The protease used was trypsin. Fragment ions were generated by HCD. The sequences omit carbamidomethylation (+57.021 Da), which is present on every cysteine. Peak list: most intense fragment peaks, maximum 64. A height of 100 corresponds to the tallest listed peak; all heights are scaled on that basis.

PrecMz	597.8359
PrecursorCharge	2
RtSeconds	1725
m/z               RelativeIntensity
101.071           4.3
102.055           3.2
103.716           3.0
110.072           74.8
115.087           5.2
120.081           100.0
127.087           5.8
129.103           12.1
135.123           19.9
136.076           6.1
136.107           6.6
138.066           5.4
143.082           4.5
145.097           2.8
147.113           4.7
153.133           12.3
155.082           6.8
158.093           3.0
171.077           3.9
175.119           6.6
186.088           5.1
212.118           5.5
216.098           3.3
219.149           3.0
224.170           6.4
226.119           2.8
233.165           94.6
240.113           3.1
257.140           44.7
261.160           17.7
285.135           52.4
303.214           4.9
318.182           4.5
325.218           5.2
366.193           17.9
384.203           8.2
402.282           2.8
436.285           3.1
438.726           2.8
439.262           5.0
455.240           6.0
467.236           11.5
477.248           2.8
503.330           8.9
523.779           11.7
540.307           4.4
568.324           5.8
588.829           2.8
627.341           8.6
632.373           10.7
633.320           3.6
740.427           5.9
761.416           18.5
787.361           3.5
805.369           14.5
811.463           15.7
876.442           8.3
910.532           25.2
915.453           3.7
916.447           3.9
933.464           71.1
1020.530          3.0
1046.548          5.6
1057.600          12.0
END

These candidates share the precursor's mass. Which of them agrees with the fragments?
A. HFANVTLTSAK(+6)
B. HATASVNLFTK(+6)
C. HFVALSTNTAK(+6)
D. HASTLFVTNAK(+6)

C

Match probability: 90%
Labelled peaks: 153.133: y1, 224.170: y2, 325.218: y3, 439.262: y4, 540.307: y5, 627.341: y6, 740.427: y7, 811.463: y8, 910.532: y9, 1057.600: y10, 285.135: b2, 384.203: b3, 455.240: b4, 568.324: b5, 135.123: y1-H2O, 136.107: y1-NH3, 366.193: b3-H2O, 477.248: b9-H2O^2, 257.140: a2, 588.829: parent-H2O^2, 216.098: TN internal, 318.182: FVA internal, 110.072: imm. H, 120.081: imm. F